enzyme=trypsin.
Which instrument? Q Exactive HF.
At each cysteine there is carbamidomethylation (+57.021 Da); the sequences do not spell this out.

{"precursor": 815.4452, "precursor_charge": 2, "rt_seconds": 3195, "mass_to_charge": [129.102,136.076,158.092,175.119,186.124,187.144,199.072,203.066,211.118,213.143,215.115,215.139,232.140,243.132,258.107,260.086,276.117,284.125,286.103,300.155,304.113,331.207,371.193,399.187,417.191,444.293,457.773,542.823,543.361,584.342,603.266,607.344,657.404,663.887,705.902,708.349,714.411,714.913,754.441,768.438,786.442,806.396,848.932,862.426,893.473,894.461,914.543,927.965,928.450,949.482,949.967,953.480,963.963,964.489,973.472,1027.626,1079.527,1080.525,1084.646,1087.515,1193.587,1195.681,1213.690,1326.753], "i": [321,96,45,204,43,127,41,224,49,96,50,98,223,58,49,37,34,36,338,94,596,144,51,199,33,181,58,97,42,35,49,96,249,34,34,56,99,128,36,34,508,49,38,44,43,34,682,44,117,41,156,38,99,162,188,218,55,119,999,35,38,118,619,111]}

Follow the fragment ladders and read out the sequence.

The precursor has m/z 815.4452 and charge 2+, which gives a neutral mass of 1628.876 Da.

For the y series, read from the C-terminus and start from water plus a proton (19.018):
y1 175.119: +156.101 = R
y2 232.140: +57.021 = G
y3 331.207: +99.067 = V
y4 444.293: +113.086 = L/I
y5 543.361: +99.068 = V
y6 657.404: +114.043 = N
y7 786.442: +129.038 = E
y8 914.543: +128.101 = K
y9 1027.626: +113.083 = L/I
y10 1084.646: +57.020 = G
y11 1213.690: +129.044 = E
Subtract the last y ion from the whole peptide (MH+): 416.19 = a stretch of undetermined residues

Take a proton (1.007) as the start and read the b series from the N-terminus:
b2 203.066: +202.059 = tentatively A + M, or D + S, order unknown
b3 304.113: +101.047 = T
b4 417.191: +113.078 = L/I
b 603.266: +186.075 = tentatively W, or A + D, or E + G, order unknown
b 973.472: +370.206 = a stretch of undetermined residues
b 1087.515: +114.043 = N

So far the sequence reads <202.059>TLEGLKENVLVGR, with masses in place of the unread parts. I and L are not distinguished.

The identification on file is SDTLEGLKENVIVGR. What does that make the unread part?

202.059 = SD (calculated 202.059)
Whole peptide: calculated 1628.873 Da, measured 1628.876.

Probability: 0.99
Ion assignments: 175.119 -> y1 | 232.140 -> y2 | 331.207 -> y3 | 444.293 -> y4 | 543.361 -> y5 | 657.404 -> y6 | 786.442 -> y7 | 914.543 -> y8 | 457.773 -> y8^2 | 1027.626 -> y9 | 1084.646 -> y10 | 542.823 -> y10^2 | 1213.690 -> y11 | 607.344 -> y11^2 | 1326.753 -> y12 | 663.887 -> y12^2 | 714.411 -> y13^2 | 203.066 -> b2 | 304.113 -> b3 | 417.191 -> b4 | 603.266 -> b6 | 973.472 -> b9 | 1087.515 -> b10 | 158.092 -> y1-17 | 215.115 -> y2-17 | 768.438 -> y7-18 | 1195.681 -> y11-18 | 705.902 -> y13-17^2 | 286.103 -> b3-18 | 399.187 -> b4-18 | 276.117 -> a3 | 187.144 -> internal TL-28 | 215.139 -> internal TL | 243.132 -> internal LE | 300.155 -> internal LEG | 714.913 -> y13^2 isotope